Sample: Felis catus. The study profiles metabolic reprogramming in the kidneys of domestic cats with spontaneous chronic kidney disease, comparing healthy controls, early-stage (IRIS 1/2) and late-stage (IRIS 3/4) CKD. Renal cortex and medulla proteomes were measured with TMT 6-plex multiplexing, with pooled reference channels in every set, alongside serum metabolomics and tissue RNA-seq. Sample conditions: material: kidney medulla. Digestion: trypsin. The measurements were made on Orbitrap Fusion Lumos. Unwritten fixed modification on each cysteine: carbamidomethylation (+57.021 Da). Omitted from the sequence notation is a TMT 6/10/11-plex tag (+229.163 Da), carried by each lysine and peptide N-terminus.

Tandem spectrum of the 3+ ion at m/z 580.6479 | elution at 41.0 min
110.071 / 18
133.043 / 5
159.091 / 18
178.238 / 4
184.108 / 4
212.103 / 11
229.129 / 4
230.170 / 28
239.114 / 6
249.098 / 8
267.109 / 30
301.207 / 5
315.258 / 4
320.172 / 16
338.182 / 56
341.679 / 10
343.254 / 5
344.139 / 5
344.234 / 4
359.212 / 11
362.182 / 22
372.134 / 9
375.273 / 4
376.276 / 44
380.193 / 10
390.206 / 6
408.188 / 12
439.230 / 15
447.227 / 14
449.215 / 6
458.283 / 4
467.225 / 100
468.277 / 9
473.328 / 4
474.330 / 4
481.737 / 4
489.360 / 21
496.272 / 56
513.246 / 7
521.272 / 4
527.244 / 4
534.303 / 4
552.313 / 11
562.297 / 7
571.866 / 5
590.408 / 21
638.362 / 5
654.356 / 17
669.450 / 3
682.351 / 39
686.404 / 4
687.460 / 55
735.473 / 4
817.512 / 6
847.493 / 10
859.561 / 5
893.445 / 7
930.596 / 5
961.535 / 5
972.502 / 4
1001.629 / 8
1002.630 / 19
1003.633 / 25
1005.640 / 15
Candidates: {"EHWPNCPTIK": "high, 99%"}
Mods: only the fixed ones; Calculated mass: 1738.9231 Da; Error: -0.7 ppm; Explained intensity: 48%; Bond coverage: 9 of 9; Protein: Cathepsin B (CTSB, A0ABI7WT34); Organism: Felis catus; Measured neutral mass: 1738.922 Da
Peaks accounted for: y1+ 376.276, y2+ 489.360, y3+ 590.408, y4+ 687.460, y4++ 344.234, y5+ 847.493, y6+ 961.535, b1+ 359.212, b2+ 496.272, b3+ 682.351, b3++ 341.679, b4++ 390.206, b5+ 893.445, b5++ 447.227, b6++ 527.244, y4-H2O+ 669.450, a2+ 468.277, a3+ 654.356, internal PN-CO 184.108, internal PN 212.103, internal PNC 372.134, imm H 110.071, imm C(cam) 133.043, imm W 159.091, cleaved tag 230.170